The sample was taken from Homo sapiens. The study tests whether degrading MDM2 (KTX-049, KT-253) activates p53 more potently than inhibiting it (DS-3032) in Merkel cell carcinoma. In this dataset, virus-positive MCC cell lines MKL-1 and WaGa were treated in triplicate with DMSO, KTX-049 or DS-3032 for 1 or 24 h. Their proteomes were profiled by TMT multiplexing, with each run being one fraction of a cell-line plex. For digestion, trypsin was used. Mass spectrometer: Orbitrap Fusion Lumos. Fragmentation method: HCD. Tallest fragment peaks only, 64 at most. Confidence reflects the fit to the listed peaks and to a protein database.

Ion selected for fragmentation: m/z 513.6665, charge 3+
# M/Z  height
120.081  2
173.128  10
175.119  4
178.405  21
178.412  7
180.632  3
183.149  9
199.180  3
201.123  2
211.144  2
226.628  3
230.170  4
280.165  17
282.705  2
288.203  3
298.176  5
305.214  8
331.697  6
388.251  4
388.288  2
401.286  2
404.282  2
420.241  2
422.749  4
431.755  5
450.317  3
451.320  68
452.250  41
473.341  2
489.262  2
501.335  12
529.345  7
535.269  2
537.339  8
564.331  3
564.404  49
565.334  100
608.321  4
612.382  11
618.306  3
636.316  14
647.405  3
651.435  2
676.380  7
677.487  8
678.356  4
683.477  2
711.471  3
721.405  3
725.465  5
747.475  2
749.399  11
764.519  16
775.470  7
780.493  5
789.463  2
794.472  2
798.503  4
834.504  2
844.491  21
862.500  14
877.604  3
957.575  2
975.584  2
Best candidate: [TMTpro]-M[Oxidation]LPLSLLK[TMTpro]
Conf.: 99%
Other contenders: none
Modified residues: a TMTpro tag on the N-terminus, oxidation on M1 and a TMTpro tag on K8
Molecular formula: C59[13C]14H129N11[15N]4O17S
Monoisotopic mass: 1537.9763 Da
Mass error: +0.9 ppm
Intensity explained: 71%
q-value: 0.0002
Organism: Homo sapiens
Precursor neutral mass: 1537.978 Da
Order taken from the database: none
Marked peaks: [(451.320, "y1"), (564.404, "y2"), (282.705, "y2^2+"), (677.487, "y3"), (764.519, "y4"), (877.604, "y5"), (452.250, "b1"), (565.334, "b2"), (775.470, "b4"), (862.500, "b5"), (975.584, "b6"), (501.335, "b2-CH4SO"), (711.471, "b4-CH4SO"), (798.503, "b5-CH4SO"), (844.491, "b5-H2O"), (957.575, "b6-H2O"), (537.339, "a2"), (747.475, "a4"), (834.504, "a5"), (173.128, "LS-CO internal"), (183.149, "LP-CO internal"), (201.123, "LS internal"), (211.144, "LP internal"), (280.165, "PLS-H2O internal"), (298.176, "PLS internal"), (305.214, "cleaved tag")]